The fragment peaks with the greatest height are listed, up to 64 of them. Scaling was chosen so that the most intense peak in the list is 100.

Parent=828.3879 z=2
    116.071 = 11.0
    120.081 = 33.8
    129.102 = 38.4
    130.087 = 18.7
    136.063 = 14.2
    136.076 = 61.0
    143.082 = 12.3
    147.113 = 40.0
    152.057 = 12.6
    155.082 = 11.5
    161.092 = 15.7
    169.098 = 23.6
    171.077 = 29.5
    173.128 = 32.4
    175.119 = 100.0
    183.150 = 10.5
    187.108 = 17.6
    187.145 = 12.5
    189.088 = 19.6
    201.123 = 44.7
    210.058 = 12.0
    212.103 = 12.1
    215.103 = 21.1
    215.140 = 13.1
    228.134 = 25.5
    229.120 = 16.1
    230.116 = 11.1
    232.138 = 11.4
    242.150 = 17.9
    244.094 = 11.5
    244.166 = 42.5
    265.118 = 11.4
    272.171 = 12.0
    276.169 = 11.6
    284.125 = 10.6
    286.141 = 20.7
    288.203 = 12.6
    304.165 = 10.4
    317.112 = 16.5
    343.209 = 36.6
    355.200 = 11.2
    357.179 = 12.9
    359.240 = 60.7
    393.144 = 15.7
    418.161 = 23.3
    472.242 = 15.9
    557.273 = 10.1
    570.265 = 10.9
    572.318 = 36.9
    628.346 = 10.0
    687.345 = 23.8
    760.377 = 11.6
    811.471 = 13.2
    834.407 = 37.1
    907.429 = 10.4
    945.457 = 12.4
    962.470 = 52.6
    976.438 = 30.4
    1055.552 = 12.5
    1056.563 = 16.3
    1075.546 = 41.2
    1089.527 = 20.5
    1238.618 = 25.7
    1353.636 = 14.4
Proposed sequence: TSNDYLQFDTQPAR [99%]
Molecular formula: C71H106N20O26; Calculated monoisotopic mass: 1654.7587 Da; Intensity explained: 42%; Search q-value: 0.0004; Source protein: Uncharacterized protein T07A5.1 (T07A5.1, Q10044); Location: 116-129; Taxon: Caenorhabditis elegans; Neutral mass: 1654.761 Da
Fragment ions: 120.081 imm(F) | 136.076 imm(Y) | 161.092 a2 | 171.077 b2-H2O | 175.119 y1 | 189.088 b2 | 317.112 int. SND | 343.209 y3 | 393.144 int. NDY | 418.161 b4 | 572.318 y5 | 687.345 y6 | 834.407 y7 | 945.457 y8-NH3 | 962.470 y8 | 1075.546 y9 | 1238.618 y10 | 1353.636 y11

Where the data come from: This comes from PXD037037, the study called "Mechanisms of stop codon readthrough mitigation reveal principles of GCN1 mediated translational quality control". Species in the dataset: Caenorhabditis elegans and Homo sapiens. Digestion of the proteins employed trypsin. Spectra were acquired by HCD fragmentation; the instrument was Q Exactive HF.